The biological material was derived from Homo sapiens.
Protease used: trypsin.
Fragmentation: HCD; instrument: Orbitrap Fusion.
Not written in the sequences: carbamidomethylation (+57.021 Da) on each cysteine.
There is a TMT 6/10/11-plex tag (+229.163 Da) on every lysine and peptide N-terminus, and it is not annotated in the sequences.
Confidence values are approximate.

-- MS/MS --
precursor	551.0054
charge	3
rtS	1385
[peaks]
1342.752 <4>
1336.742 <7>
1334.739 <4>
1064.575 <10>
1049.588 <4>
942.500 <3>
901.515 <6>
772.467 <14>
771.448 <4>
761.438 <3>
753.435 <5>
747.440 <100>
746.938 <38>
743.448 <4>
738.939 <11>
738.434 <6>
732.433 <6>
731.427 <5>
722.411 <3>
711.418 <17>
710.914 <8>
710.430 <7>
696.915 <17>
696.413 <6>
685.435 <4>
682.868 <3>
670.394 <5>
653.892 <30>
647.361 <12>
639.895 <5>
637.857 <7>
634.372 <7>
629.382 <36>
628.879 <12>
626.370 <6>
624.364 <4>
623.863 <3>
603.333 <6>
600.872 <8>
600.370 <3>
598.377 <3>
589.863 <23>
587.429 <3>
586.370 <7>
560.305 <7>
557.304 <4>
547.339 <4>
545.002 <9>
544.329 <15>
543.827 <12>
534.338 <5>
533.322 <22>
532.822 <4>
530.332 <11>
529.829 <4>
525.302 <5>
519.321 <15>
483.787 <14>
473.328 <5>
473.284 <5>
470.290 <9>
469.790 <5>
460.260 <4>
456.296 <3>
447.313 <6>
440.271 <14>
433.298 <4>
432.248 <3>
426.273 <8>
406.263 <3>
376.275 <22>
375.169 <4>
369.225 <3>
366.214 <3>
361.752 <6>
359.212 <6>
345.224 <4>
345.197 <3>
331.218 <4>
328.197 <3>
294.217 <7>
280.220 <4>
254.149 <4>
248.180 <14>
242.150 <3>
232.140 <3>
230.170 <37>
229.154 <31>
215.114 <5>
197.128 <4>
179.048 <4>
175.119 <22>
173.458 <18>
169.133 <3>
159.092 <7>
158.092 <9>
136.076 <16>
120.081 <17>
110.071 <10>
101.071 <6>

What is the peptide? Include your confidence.
KYESVLQLGR (0.99)

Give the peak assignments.
101.071 = Imm-Q, 136.076 = Imm-Y, 158.092 = y1-NH3, 175.119 = y1, 215.114 = y2-NH3, 230.170 = tag ion, 232.140 = y2, 294.217 = b1^2, 328.197 = y3-NH3, 345.224 = y3, 440.271 = b3^2, 473.284 = y4, 483.787 = b4^2, 533.322 = b5^2, 545.002 = precursor-H2O^3, 586.370 = y5, 587.429 = b1, 589.863 = b6^2, 653.892 = b7^2, 685.435 = y6, 710.430 = b8^2, 738.939 = b9^2, 772.467 = y7, 901.515 = y8, 1064.575 = y9

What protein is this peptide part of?
Arfaptin-2 (ARFIP2, P53365), residues 139 to 148.

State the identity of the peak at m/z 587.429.
For m/z 587.429, the assignment is b1: the first residue (K), charge 1+.

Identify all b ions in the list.
b1, b3, b4, b5, b6, b7, b8 and b9.

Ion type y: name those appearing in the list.
y1, y2, y3, y4, y5, y6, y7, y8 and y9.